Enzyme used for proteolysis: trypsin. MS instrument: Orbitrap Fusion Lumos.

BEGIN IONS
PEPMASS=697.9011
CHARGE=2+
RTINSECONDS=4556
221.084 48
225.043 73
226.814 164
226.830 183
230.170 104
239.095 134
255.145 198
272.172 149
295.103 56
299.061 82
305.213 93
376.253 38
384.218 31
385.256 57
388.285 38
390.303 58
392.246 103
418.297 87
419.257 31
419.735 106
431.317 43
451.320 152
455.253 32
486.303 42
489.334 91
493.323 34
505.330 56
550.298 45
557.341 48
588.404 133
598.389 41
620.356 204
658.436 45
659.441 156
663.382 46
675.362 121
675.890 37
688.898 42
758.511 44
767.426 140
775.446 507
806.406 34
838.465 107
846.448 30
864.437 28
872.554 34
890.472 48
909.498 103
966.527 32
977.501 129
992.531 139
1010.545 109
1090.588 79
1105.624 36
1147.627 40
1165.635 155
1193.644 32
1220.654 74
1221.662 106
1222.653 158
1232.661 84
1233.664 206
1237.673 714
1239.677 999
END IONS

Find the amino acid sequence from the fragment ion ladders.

The precursor is at m/z 697.9011, its charge is 2+, and its neutral mass is 1393.788 Da.

Reading the y ions from the C-terminus, with water plus a proton (19.018) as the start:
y2 272.172: +253.154 = a gap, perhaps P + R
y3 385.256: +113.084 = L/I
y4 486.303: +101.047 = T
y5 557.341: +71.038 = A
y7 775.446: +218.105 = a gap, perhaps A + F
y8 890.472: +115.026 = D
y9 977.501: +87.029 = S
From: last y ion; to: whole peptide (MH+); difference: 417.29 = L/I with the terminal +304.21

b ladder (N-terminus first), start = proton (1.007):
b1 418.297: +417.290 = L/I with the terminal +304.21
b2 505.330: +87.033 = S
b3 620.356: +115.026 = D
b4 767.426: +147.070 = F
b5 838.465: +71.039 = A
b6 909.498: +71.033 = A
b7 1010.545: +101.047 = T
Whole peptide (MH+, less water) minus the last b ion: 366.24 = unidentified residues

These steps get as far as [+304.2071]-LSDFAATL<253.154>, leaving the gaps open. L stands for leucine or isoleucine, which have the same mass.

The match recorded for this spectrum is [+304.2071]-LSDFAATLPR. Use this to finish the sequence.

The gap of 253.154 is PR, calculated 253.154.
Peptide mass: 1393.789 Da (calculated).

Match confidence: confident, 99%
Fragment matches: y2-NH3 = 255.145; y2 = 272.172; cleaved tag = 305.213; y3 = 385.256; a1 = 390.303; b1 = 418.297; y4 = 486.303; b2 = 505.330; y5 = 557.341; b3 = 620.356; precursor-H2O(2+) = 688.898; b4 = 767.426; y7 = 775.446; b5 = 838.465; y8 = 890.472; b6 = 909.498; y9 = 977.501; b7-H2O = 992.531; b7 = 1010.545; b8-H2O = 1105.624
Probable co-eluting peptide: [+304.2071]-ALVAVNLASEEPYHNALNEK[+304.2071] (4+, m/z 698.39): y1 = 451.320; b2 = 489.334; b3 = 588.404; b4 = 659.441; b5 = 758.511; b6 = 872.554